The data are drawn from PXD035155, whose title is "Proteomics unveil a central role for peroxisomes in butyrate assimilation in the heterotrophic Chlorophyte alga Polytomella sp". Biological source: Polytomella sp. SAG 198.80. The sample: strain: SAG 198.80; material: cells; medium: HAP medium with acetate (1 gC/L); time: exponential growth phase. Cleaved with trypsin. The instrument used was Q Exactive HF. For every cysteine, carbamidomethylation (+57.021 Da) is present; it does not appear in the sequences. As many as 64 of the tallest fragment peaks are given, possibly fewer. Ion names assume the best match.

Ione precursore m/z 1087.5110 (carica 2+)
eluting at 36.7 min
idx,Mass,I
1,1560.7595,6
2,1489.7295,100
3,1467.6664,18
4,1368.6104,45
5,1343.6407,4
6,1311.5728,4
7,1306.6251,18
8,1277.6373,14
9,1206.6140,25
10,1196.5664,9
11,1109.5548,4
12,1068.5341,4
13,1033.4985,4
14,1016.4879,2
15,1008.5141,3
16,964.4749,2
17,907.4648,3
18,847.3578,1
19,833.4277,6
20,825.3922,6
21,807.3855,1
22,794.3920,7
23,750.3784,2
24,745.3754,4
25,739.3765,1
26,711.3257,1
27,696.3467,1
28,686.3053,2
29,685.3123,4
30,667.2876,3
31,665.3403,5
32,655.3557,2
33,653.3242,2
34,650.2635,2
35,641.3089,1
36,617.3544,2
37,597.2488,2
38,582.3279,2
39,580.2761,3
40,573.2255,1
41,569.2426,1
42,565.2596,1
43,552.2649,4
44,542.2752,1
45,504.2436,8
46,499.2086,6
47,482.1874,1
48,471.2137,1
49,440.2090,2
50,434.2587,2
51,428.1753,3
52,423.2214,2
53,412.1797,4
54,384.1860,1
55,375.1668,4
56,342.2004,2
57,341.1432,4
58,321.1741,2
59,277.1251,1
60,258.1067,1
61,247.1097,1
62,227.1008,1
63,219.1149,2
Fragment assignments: 423.2214 is y3, 552.2649 is y4, 665.3403 is y5, 794.3920 is y6, 907.4648 is y7, 1008.5141 is y8, 1109.5548 is y9, 1206.6140 is y10, 1277.6373 is y11, 1489.7295 is y13, 745.3754 is y13^2, 1560.7595 is y14, 685.3123 is b7, 597.2488 is b6-NH3, 667.2876 is b7-H2O, 227.1008 is internal PE, 341.1432 is internal PEN, 412.1797 is internal PENA, 428.1753 is internal SPEN, 542.2752 is internal PTTIE, 655.3557 is internal PTTIEI
Peptide candidates:
1. SVSPENAPDAPTTIEIEFEK	fairly high
Chemical formula: C95H148N22O36; Share of listed intensity explained: 52%; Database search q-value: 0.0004; Order not shown by the fragments: S1-N6, P8-D9, F18-K20